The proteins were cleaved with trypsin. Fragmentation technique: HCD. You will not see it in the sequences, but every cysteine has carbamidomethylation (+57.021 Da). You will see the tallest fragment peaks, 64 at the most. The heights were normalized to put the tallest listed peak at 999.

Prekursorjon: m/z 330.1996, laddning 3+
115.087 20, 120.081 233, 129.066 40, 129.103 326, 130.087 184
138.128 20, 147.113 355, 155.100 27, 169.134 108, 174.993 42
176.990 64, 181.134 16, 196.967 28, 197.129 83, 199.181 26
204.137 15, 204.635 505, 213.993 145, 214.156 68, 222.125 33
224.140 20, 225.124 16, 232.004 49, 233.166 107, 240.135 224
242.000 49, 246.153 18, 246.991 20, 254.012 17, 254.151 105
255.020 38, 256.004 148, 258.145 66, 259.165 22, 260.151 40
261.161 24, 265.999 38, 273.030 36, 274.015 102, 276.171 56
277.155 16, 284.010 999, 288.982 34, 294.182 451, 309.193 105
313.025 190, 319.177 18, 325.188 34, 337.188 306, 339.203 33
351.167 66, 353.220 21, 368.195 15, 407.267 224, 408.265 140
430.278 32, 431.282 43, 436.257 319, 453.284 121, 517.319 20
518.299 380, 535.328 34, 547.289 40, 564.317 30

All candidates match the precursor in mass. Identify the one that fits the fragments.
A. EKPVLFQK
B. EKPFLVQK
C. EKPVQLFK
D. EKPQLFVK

EKPVQLFK, labeled C. b and y ions matched in the spectrum: 4 for A, 3 for B, 7 for C and 4 for D.

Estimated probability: 0.99
Peak labels:
147.11: y1+
294.18: y2+
407.27: y3+
204.14: y3++
535.33: y4+
430.28: y7++
258.15: b2+
129.10: y1-H2O+
130.09: y1-NH3+
276.17: y2-H2O+
277.16: y2-NH3+
517.32: y4-H2O+
518.30: y4-NH3+
240.14: b2-H2O+
337.19: b3-H2O+
436.26: b4-H2O+
564.32: b5-H2O+
339.20: b6-H2O++
169.13: internal PV-CO
197.13: internal PV
233.17: internal LF-CO
261.16: internal LF
325.19: internal PVQ
453.28: internal KPVQ
120.08: immonium F